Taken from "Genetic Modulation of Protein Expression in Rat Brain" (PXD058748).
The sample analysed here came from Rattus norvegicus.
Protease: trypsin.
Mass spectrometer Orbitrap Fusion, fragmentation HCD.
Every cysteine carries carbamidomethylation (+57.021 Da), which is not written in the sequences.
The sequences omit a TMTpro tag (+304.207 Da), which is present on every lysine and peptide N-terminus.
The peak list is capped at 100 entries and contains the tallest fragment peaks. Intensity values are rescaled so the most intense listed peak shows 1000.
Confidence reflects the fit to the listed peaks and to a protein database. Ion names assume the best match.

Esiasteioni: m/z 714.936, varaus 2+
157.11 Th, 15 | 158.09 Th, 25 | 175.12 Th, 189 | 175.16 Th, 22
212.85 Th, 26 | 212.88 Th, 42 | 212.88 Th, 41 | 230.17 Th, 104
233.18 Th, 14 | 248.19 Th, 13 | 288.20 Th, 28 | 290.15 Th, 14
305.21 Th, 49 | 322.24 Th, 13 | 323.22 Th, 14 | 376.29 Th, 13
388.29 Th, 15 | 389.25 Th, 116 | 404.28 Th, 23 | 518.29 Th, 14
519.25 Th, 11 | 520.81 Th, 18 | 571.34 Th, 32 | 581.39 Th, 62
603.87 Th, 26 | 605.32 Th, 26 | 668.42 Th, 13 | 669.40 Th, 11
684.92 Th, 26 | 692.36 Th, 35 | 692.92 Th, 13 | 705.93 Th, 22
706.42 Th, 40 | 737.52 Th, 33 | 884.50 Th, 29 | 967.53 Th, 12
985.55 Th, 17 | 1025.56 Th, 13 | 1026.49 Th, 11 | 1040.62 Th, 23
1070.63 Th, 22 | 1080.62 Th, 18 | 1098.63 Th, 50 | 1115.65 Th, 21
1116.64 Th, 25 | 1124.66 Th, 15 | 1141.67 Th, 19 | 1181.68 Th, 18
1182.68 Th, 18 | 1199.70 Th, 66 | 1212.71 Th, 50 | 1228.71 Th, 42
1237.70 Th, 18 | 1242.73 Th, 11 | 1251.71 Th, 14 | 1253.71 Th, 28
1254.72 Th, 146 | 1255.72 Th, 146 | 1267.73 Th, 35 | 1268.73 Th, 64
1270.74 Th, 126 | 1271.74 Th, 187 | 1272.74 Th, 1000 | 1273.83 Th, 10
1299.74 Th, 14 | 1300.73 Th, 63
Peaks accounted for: y_1+ 175.12; y_2+ 288.20; y_3+ 389.25; y_4+ 518.29; y_5+ 605.32; y_6+ 692.36; b_1+ 737.52; b_4+ 1040.62; b_4++ 520.81; b_5+ 1141.67; b_5++ 571.34; y_1-H2O+ 157.11; y_1-NH3+ 158.09; p-H2O++ 705.93; p-NH3++ 706.42; tag ion 305.21
Potential peptides: {"KSSETLR": "99%"}
Modifications: only the fixed ones; Elemental formula: C49[13C]14H111N13[15N]4O19; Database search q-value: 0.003; Observed mass: 1427.857 Da; Residues whose order the peaks leave open: none